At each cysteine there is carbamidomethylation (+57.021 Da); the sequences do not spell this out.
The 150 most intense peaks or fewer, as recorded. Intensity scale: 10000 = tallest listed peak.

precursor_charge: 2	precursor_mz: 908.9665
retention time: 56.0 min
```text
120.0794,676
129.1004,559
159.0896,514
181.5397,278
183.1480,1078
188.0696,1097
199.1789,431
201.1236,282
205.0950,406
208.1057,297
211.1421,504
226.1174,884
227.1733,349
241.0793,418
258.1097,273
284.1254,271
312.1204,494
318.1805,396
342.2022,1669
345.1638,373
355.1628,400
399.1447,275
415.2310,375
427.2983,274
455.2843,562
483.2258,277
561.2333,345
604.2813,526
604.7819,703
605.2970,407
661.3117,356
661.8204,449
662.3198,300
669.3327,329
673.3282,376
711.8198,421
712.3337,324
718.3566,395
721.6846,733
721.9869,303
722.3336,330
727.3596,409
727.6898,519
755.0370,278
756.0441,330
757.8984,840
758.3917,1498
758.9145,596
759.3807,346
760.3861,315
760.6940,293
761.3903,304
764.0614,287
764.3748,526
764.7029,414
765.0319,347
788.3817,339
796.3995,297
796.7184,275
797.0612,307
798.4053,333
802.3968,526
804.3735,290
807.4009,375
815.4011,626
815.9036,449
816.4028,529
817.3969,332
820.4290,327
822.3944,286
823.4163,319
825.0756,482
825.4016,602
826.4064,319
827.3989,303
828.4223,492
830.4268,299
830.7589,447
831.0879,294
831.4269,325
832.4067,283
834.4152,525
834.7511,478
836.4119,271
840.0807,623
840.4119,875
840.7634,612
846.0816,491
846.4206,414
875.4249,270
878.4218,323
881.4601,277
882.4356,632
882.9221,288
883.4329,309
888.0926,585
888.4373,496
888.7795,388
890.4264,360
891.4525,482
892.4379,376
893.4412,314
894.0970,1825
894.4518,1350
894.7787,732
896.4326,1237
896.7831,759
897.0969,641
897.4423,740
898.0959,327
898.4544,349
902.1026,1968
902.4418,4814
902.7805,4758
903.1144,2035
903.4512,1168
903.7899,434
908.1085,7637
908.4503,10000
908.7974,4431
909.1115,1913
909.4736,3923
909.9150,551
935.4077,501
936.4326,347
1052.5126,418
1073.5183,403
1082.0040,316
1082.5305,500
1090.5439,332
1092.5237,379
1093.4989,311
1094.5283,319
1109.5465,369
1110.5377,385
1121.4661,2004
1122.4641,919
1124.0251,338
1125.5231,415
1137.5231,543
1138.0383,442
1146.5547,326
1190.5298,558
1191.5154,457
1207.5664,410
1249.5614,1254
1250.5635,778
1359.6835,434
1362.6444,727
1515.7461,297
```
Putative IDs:
1) ILDIIKGEMSRPGEVC: 0.90
Formula: C77H133N21O25S2
Calculated mass: 1815.9223 Da
Error: -2.1 ppm
Cleavages seen: 8 of 15
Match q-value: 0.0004
Precursor neutral mass: 1815.918 Da
Peak annotations: 561.2333 = y5; 804.3735 = y7; 935.4077 = y8; 1121.4661 = y10; 1249.5614 = y11; 1362.6444 = y12; 227.1733 = b2; 342.2022 = b3; 455.2843 = b4; 199.1789 = a2; 1122.4641 = y10 isotope; 1250.5635 = y11 isotope

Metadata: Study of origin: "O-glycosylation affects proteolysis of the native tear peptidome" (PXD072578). Material from Homo sapiens was analysed. Enzyme: none (no digestion step). Acquired on Orbitrap Eclipse with HCD.